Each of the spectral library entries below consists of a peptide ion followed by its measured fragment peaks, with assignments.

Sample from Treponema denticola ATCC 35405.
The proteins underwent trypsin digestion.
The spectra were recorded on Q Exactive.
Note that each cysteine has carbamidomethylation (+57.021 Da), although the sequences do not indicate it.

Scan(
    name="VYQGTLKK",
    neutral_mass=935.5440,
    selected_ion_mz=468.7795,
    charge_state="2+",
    ions={129.1024: (0.58, "y1-18"), 130.0864: (0.09, "y1-17"), 136.0758: (1.00, "immonium Y"), 147.1129: (0.10, "y1"), 175.1194: 0.04, 181.0971: 0.07, 186.0876: (0.03, "int. QG"), 235.1442: (0.48, "a2"), 242.1864: (0.09, "int. LK"), 254.1498: 0.04, 257.1973: (0.04, "y2-18"), 263.1396: (0.05, "b2"), 269.1245: (0.07, "int. QGT-18"), 275.2079: (0.14, "y2"), 287.1350: (0.06, "int. QGT"), 292.1295: (0.08, "int. YQ"), 304.6578: 0.02, 329.2000: (0.06, "y6-17(2+)"), 337.1873: 0.03, 338.1838: 0.02, 355.1982: 0.03, 372.2252: 0.02, 382.2071: 0.04, 388.2918: (0.04, "y3"), 401.7286: 0.02, 419.2502: (0.03, "y7(2+)"), 428.2117: 0.05, 432.1871: 0.02, 437.2172: 0.05, 450.1984: (0.02, "int. YQGT"), 489.3413: (0.02, "y4"), 510.3026: 0.04, 528.3462: (0.03, "y5-18"), 529.2980: 0.03, 546.3619: (0.18, "y5"), 639.3824: 0.02, 656.4114: (0.09, "y6-18"), 657.3947: (0.19, "y6-17"), 674.4229: (0.10, "y6"), 837.4835: (0.13, "y7")}
)
Certainty: 0.99